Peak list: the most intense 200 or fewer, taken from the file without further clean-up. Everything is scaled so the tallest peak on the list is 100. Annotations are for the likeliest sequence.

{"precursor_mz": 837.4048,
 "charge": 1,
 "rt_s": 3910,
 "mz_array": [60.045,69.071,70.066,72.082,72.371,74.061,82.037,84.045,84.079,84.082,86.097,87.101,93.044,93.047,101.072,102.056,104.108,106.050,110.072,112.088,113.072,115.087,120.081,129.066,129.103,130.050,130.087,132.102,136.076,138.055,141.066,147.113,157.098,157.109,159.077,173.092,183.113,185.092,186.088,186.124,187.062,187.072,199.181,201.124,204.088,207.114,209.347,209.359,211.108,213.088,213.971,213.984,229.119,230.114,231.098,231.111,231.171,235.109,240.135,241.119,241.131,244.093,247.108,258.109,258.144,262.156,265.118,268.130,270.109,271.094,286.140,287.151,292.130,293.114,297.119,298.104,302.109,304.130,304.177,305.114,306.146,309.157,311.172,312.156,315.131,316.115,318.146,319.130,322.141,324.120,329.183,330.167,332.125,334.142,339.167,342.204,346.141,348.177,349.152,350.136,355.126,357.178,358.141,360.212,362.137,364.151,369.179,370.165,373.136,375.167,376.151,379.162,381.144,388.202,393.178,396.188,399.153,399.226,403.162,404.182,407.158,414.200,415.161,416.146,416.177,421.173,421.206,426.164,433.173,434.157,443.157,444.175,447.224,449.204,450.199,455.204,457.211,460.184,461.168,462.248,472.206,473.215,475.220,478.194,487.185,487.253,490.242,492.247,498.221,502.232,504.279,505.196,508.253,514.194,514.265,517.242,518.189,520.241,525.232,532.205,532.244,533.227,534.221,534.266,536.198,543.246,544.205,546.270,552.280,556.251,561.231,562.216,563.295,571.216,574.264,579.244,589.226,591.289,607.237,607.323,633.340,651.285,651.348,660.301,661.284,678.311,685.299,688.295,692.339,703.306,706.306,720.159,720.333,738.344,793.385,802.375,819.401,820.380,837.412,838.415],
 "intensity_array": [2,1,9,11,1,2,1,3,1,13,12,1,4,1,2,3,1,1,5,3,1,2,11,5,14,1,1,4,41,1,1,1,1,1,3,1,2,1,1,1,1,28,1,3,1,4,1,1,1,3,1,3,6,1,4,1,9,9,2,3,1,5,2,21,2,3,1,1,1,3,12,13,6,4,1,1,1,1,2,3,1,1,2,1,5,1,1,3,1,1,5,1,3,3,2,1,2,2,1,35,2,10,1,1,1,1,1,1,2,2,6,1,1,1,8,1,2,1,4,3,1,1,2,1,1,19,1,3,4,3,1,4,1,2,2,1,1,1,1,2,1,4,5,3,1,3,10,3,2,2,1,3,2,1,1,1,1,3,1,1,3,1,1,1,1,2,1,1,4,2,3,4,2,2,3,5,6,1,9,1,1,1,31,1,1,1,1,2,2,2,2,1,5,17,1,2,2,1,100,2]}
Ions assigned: 132.102 (y1 +L) | 231.171 (y2 +V) | 360.212 (y3 +E) | 187.072 (b2 +GE) | 350.136 (b3 +Y) | 421.173 (b4 +A) | 478.194 (b5 +G) | 607.237 (b6 +E) | 706.306 (b7 +V) | 342.204 (y3-H2O) | 399.226 (y4-H2O) | 403.162 (b4-H2O) | 460.184 (b5-H2O) | 589.226 (b6-H2O) | 688.295 (b7-H2O) | 159.077 (a2) | 322.141 (a3) | 393.178 (a4) | 450.199 (a5) | 579.244 (a6) | 678.311 (a7) | 820.380 (prec-NH3) | 258.109 (int AGE) | 268.130 (int GEV-H2O) | 286.140 (int GEV) | 292.130 (int YAG) | 346.141 (int EYA-H2O) | 357.178 (int AGEV) | 364.151 (int EYA) | 72.082 (V immonium) | 84.045 (E-H2O immonium) | 86.097 (L/I immonium) | 102.056 (E immonium) | 136.076 (Y immonium) | 87.101 (L/I immonium isotope)
Candidate peptides: {"GEYAGEVL": "moderate, 80%", "DAYQEVL": "very weak, 15%"}
The evidence is split between these peptides.
Precursor neutral mass: 836.398 Da

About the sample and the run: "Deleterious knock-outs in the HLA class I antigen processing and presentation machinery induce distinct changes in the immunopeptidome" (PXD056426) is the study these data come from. The material is from Homo sapiens. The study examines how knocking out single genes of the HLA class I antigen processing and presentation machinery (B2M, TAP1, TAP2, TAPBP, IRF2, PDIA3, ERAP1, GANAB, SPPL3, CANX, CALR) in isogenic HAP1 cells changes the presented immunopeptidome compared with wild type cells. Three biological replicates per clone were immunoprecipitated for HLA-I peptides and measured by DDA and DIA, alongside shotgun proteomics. Experimental condition: strain: HAP1; material: cultured cells; extract: HLA class I immunopeptides (W6/32 immunoprecipitation). Was there a digestion step? No, the peptides were measured without protease treatment. Tandem mass spectra were obtained on Q Exactive HF by means of HCD fragmentation.